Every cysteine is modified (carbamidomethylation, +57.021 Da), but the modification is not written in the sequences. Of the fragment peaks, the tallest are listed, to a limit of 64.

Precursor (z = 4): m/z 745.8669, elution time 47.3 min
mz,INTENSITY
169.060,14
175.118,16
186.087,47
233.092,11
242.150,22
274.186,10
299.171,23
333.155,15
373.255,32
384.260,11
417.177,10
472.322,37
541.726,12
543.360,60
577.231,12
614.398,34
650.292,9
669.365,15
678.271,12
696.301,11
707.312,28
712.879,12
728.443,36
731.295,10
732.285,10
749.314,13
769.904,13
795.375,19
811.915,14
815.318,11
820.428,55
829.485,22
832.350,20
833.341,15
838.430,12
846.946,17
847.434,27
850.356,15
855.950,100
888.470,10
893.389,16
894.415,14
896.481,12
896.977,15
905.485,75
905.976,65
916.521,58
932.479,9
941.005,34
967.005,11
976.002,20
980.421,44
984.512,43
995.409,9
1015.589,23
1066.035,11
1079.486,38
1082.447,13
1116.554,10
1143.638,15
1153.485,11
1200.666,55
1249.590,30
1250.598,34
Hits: {"ANFEDTATYSAVATNSHGQVSTNAAVVVR": "99%"}
PTMs: none; Chemical formula: C126H198N38O46; Precursor error: +2.1 ppm; Bond coverage: 26 of 28; Source protein: Myomesin 2 (Myom2, Q14BI5); Residues: 219-247; Species: Mus musculus; Precursor neutral mass: 2979.438 Da; Residues the ladder does not order: A1-N2, E4-D5
Marked peaks:
  175.118 y_1
  274.186 y_2
  373.255 y_3
  472.322 y_4
  543.360 y_5
  614.398 y_6
  728.443 y_7
  829.485 y_8
  916.521 y_9
  1015.589 y_10
  1143.638 y_11
  1200.666 y_12
  669.365 y_13²⁺
  712.879 y_14²⁺
  769.904 y_15²⁺
  820.428 y_16²⁺
  855.950 y_17²⁺
  905.485 y_18²⁺
  941.005 y_19²⁺
  984.512 y_20²⁺
  1066.035 y_21²⁺
  186.087 b_2
  333.155 b_3
  577.231 b_5
  678.271 b_6
  749.314 b_7
  850.356 b_8
  811.915 y_16-NH3²⁺
  846.946 y_17-H2O²⁺
  847.434 y_17-NH3²⁺
  896.481 y_18-H2O²⁺
  896.977 y_18-NH3²⁺
  932.479 y_19-NH3²⁺
  976.002 y_20-NH3²⁺
  169.060 b_2-NH3
  731.295 b_7-H2O
  732.285 b_7-NH3
  832.350 b_8-H2O
  995.409 b_9-H2O
  1082.447 b_10-H2O
  1153.485 b_11-H2O
Likely also present: LQGIVSWGSGCAQK (2+), giving b_2 242.150, b_3 299.171, y_6 650.292, y_7 707.312, y_8 893.389, y_9 980.421, y_10 1079.486, y_12 1249.590

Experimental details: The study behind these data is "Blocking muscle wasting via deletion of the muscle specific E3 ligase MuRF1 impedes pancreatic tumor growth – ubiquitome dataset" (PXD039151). The sample was taken from Mus musculus. The sample: material: tibialis anterior muscle (pooled); extract: diGly (K-ε-GG) ubiquitin remnant peptide enrichment. The proteins were cleaved with trypsin. The fragmentation method was HCD, and the measurements were made on Orbitrap Fusion Lumos.